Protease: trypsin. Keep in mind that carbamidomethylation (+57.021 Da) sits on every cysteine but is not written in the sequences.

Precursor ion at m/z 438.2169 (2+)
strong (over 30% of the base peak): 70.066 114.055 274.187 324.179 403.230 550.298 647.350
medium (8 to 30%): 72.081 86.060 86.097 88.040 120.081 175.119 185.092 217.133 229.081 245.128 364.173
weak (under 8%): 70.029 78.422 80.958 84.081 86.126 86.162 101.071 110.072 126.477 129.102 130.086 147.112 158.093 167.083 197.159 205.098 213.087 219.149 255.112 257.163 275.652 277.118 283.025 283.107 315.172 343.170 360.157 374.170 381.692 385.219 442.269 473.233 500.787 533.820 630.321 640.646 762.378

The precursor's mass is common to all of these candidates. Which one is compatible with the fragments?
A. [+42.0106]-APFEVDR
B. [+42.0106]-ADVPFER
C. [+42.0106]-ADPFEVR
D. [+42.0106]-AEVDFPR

Choice C, [+42.0106]-ADPFEVR. In terms of matched b and y ions, the counts are 4 for A, 7 for B, 11 for C and 4 for D.

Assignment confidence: almost certain
Peaks accounted for: imm. P at 70.066 | imm. V at 72.081 | a1 at 86.060 | imm. D at 88.040 | b1 at 114.055 | imm. F at 120.081 | y1-17 at 158.093 | y1 at 175.119 | int DP-28 at 185.092 | int DP at 213.087 | int PF-28 at 217.133 | b2 at 229.081 | int PF at 245.128 | y2-17 at 257.163 | y2 at 274.187 | y4^2 at 275.652 | int FE at 277.118 | y5-18^2 at 315.172 | y5^2 at 324.179 | int DPF at 360.157 | int PFE at 374.170 | y6^2 at 381.692 | y3-18 at 385.219 | y3 at 403.230 | y4 at 550.298 | y5-17 at 630.321 | y5 at 647.350 | y6 at 762.378